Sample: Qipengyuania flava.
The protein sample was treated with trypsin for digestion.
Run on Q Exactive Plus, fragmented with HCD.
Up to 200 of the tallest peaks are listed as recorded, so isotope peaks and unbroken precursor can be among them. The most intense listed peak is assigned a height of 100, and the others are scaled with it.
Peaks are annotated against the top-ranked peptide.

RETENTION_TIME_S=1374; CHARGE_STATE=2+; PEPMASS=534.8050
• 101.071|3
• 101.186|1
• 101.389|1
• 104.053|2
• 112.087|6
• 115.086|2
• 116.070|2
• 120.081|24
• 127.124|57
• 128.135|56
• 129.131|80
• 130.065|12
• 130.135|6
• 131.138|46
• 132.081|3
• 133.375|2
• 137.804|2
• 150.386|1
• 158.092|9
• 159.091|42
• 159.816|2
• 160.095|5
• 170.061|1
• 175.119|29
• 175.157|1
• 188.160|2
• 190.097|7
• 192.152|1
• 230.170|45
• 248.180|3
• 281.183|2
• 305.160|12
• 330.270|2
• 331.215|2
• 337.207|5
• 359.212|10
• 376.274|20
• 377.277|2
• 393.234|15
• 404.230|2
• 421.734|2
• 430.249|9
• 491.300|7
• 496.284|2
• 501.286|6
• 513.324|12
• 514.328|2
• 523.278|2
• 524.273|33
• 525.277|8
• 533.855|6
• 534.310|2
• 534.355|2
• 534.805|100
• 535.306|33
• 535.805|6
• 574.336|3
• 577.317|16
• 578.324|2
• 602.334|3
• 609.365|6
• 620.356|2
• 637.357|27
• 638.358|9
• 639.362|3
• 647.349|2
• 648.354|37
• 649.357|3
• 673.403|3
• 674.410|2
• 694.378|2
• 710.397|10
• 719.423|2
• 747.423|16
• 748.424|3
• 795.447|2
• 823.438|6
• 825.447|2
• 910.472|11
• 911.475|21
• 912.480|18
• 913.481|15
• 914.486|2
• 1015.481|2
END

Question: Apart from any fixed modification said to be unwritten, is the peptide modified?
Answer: Yes, this peptide has a TMT 6/10/11-plex tag on the N-terminus.

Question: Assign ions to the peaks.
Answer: 112.09 immonium R-NH3, 120.08 immonium F, 127.12 tag reporter, 128.14 tag reporter, 129.13 tag reporter, 130.14 tag reporter, 131.14 tag reporter, 158.09 y1-NH3, 175.12 y1, 230.17 tag ion, 305.16 y2-NH3, 331.22 a1, 359.21 b1, 404.23 y3-NH3, 430.25 b2, 534.81 precursor 2+, 535.31 precursor 2+ M+1, 535.81 precursor 2+ M+2, 577.32 b3, 578.32 b3 M+1, 620.36 a4, 648.35 b4, 649.36 b4 M+1, 710.40 y6, 719.42 a5, 747.42 b5, 748.42 b5 M+1

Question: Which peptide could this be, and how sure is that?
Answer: (tmt)-EAFAVFR
Posterior probability: 99%

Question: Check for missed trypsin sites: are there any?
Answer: None were missed.

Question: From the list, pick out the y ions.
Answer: y1 and y6.

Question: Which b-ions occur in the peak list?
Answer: b1, b2, b3, b4 and b5.

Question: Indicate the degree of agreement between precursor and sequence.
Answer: The calculated m/z is 534.8056, so the error is -1.1 ppm.